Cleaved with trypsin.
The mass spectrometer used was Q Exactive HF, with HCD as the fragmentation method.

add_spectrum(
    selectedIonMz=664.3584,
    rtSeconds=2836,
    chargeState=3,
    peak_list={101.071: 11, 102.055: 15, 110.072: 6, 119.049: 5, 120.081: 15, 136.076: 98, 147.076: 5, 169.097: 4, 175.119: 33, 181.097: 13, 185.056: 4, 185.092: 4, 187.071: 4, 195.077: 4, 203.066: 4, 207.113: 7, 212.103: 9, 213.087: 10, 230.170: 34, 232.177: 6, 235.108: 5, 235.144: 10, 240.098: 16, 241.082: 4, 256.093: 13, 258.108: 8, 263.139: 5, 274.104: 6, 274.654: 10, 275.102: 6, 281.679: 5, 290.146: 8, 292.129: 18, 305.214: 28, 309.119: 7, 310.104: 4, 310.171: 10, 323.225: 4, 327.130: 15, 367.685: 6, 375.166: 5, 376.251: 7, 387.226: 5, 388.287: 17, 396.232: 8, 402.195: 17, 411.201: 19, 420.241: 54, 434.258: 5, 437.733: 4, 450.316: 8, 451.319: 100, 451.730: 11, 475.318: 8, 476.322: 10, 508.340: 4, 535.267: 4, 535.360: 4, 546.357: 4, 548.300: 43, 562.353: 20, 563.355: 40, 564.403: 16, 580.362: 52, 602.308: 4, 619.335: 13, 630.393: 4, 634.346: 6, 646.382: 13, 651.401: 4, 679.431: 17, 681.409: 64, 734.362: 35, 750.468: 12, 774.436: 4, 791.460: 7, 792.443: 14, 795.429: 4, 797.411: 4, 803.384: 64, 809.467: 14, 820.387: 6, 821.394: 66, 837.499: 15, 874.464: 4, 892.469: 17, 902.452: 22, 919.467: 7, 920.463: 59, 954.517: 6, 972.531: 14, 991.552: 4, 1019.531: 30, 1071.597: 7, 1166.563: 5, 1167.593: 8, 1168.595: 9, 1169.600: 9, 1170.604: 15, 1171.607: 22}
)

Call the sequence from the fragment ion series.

The uncharged mass of the precursor at m/z 664.3584 (3+) is 1990.053 Da.

y series read C-terminus first; origin at water plus a proton (19.018):
y1 451.319: +432.301 = K(+304.21)
y2 580.362: +129.043 = E
y3 681.409: +101.047 = T
y4 809.467: +128.058 = Q
y5 972.531: +163.064 = Y
y6 1071.597: +99.066 = V
What remains between the final y ion and the whole peptide (MH+)? 919.46 = an unresolved gap

The b ladder begins at 1.007 (a proton) and is read from the N-terminus:
b1 420.241: +419.234 = tentatively D, after taking off the terminal +304.21
b2 548.300: +128.059 = Q
b3 619.335: +71.035 = A
b4 734.362: +115.027 = D
b5 821.394: +87.032 = S
b6 920.463: +99.069 = V
b7 1019.531: +99.068 = V

What the steps support is {419.234}QADSVVYQTEK[TMTpro]; they leave the rest open.

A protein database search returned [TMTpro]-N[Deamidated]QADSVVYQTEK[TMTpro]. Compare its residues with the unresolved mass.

419.234 = [TMTpro]-N[Deamidated] (calculated 419.234)
Total: 1990.050 Da calculated, 1990.053 Da from the precursor.

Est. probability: 0.99
Peak assignments: 101.071: immonium Q, 102.055: immonium E, 136.076: immonium Y, 185.056: int(DS-18), 187.071: int(AD), 203.066: int(DS), 235.144: int(VY-28), 256.093: int(ADS-18), 263.139: int(VY), 274.104: int(ADS), 281.679: y2-18^2, 292.129: int(YQ), 305.214: tag ion, 396.232: y4-18^2, 420.241: b1, 451.319: y1, 548.300: b2, 562.353: y2-18, 580.362: y2, 602.308: b3-17, 619.335: b3, 681.409: y3, 734.362: b4, 791.460: y4-18, 792.443: y4-17, 803.384: b5-18, 809.467: y4, 821.394: b5, 892.469: a6, 902.452: b6-18, 920.463: b6, 954.517: y5-18, 972.531: y5, 1019.531: b7, 1071.597: y6